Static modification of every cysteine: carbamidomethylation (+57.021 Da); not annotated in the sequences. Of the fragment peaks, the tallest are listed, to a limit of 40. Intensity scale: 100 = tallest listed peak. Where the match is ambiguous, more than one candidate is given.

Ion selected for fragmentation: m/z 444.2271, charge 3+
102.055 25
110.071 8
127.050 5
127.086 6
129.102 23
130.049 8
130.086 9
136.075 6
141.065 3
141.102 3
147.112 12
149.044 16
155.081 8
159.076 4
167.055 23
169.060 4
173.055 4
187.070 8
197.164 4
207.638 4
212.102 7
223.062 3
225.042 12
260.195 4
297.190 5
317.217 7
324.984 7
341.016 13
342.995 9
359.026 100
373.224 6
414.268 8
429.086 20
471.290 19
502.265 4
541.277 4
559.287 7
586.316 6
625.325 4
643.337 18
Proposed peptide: KMLEGEGDGPGLK [99%]
Modified residues: none
Formula: C56H95N15O20S
Calculated mass: 1329.6599 Da
Error: -0.3 ppm
Intensity explained: 37%
Backbone bonds with an ion: 10 of 12
From protein: Bm3908 (Bm3908, A0A0H5SA23)
Neutral mass: 1329.659 Da
Peak annotations: y1 at 147.11; y2 at 260.20; y3 at 317.22; y4 at 414.27; y4++ at 207.64; y5 at 471.29; y6 at 586.32; y7 at 643.34; b3 at 373.22; b4 at 502.27; b5 at 559.29; y1-H2O at 129.10; y1-NH3 at 130.09; y7-H2O at 625.33; b5-H2O at 541.28; internal-GPG at 212.10; Imm-E at 102.06

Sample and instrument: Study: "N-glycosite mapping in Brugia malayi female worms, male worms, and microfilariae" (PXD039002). This sample is of Brugia malayi origin. Recorded for this sample: material: whole worms; time: adult male; treatment: PNGase F deglycosylation in 18O water; extract: total tryptic peptides (no enrichment). Proteins were digested with trypsin. Acquired on Q Exactive.